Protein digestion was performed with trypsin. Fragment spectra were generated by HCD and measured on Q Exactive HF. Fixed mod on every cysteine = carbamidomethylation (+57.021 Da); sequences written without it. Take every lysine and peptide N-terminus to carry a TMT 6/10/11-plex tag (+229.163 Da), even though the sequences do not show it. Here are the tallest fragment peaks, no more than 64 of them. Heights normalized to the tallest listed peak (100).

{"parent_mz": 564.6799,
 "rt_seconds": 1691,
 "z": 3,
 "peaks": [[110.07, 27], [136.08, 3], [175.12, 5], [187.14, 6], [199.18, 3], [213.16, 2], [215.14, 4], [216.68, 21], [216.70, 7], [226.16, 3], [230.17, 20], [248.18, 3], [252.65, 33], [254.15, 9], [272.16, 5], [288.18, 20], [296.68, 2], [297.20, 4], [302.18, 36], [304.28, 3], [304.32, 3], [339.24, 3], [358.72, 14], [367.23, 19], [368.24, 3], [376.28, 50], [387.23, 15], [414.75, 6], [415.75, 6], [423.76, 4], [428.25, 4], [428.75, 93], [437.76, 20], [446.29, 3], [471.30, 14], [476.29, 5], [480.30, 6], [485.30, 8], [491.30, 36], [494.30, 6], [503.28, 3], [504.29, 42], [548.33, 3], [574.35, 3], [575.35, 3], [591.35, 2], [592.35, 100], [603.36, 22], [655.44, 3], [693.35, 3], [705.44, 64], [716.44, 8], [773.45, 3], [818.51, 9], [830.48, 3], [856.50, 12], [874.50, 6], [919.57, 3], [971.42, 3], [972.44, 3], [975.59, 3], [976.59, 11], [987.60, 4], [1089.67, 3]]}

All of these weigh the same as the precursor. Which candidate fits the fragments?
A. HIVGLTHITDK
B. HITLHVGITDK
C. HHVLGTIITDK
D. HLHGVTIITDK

Which one? C, HHVLGTIITDK. b and y ions with a match: 8 for A, 8 for B, 21 for C and 14 for D.

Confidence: confident
Peak identities: 592.35 y(3); 428.75 b(6)-H2O^2+; 705.44 y(4); 376.28 y(1); 504.29 b(2); 302.18 b(3)^2+; 491.30 y(2); 252.65 b(2)^2+; 110.07 H immonium; 603.36 b(3); 230.17 whole tag; 437.76 b(6)^2+; 367.23 b(1); 387.23 b(5)^2+; 358.72 b(4)^2+; 856.50 b(6)-H2O; 976.59 y(7); 818.51 y(5); 254.15 internal-LGT-H2O; 485.30 b(7)-H2O^2+; 716.44 b(4); 874.50 b(6); 494.30 b(7)^2+; 187.14 internal-TI-CO; 272.16 internal-LGT; 476.29 a(2); 215.14 internal-TI; 987.60 b(7); 1089.67 y(8); 574.35 y(3)-H2O; 919.57 y(6); 296.68 y(3)^2+; 213.16 internal-VL